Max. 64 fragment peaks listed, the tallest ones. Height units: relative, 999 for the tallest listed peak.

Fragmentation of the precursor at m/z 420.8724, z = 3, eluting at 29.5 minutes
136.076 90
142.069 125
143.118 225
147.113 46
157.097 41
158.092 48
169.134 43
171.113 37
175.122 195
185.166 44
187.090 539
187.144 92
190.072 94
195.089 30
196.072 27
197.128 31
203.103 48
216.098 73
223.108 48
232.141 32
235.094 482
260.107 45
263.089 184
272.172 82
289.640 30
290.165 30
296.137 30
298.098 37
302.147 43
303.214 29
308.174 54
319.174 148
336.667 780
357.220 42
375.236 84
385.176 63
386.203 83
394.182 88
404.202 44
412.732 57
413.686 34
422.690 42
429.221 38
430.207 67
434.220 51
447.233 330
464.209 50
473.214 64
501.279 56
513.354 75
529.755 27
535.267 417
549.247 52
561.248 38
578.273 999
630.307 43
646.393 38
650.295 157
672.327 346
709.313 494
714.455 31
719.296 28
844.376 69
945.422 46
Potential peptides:
1. TTLTGHTDC[+57.0215]VR [probable]
PTMs: carbamidomethylation on C9 | Monoisotopic mass: 1259.5928 Da | Precursor mass error: +2.0 ppm | Share of listed intensity explained: 13% | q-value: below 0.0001 | From protein: Phospholipase A-2-activating protein (A0A8R1WKP8) | Residues whose order the peaks leave open: C9-V10
Fragment ions: 175.12 y1; 434.22 y3; 549.25 y4; 650.30 y5; 394.18 y6^2; 844.38 y7; 422.69 y7^2; 945.42 y8; 473.21 y8^2; 529.76 y9^2; 203.10 b2; 158.09 y1-NH3; 385.18 y6-H2O^2; 413.69 y7-H2O^2; 464.21 y8-H2O^2

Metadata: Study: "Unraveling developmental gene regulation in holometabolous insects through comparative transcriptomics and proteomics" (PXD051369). The sample comes from Bombyx mori. The sample: material: whole animal; time: pupa, day 3 post-pupation; stage: pupa. Peptides were produced with trypsin as the protease. The instrument was Orbitrap Exploris 480, and the fragmentation method was HCD.